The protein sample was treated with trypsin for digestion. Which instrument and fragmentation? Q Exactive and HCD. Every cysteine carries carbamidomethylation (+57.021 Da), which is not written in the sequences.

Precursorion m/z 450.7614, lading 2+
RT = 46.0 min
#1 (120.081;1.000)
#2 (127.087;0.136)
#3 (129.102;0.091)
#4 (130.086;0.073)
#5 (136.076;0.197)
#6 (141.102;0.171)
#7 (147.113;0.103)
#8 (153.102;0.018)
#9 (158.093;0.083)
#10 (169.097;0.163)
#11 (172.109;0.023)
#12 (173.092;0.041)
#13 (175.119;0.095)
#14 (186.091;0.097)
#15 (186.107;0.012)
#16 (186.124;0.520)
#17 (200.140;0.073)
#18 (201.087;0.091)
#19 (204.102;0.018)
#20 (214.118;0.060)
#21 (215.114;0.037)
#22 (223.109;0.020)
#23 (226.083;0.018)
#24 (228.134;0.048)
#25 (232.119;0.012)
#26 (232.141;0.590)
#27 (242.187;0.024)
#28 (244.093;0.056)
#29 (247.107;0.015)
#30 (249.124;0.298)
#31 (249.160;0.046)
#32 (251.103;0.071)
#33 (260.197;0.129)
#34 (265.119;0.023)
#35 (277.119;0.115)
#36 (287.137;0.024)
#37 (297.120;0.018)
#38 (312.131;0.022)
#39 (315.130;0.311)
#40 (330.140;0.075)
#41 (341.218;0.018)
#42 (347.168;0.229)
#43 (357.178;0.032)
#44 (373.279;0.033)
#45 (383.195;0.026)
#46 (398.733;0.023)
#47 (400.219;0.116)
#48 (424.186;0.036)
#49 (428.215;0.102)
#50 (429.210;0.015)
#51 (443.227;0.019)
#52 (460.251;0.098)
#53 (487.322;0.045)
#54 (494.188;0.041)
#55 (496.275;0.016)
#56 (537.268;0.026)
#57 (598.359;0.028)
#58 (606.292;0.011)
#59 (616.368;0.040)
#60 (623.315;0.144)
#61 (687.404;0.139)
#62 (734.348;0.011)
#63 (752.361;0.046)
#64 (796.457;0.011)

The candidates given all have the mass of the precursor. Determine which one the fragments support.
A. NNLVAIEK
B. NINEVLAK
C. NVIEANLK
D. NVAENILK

Choice D, NVAENILK. The b and y ion matches total 1 for A, 2 for B, 4 for C and 7 for D.

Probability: 99%
Fragment ions:
a(2) 186.124
int AEN 315.130
b(6)-H2O 623.315
y(6) 687.404
y(2) 260.197
y(1) 147.113
int AENI 428.215
y(1)-H2O 129.102
y(1)-NH3 130.086
b(2) 214.118
y(4) 487.322
y(5) 616.368
y(3) 373.279
int ENI 357.178
y(5)-H2O 598.359
y(2)-H2O 242.187
int AEN-H2O 297.120
int NIL 341.218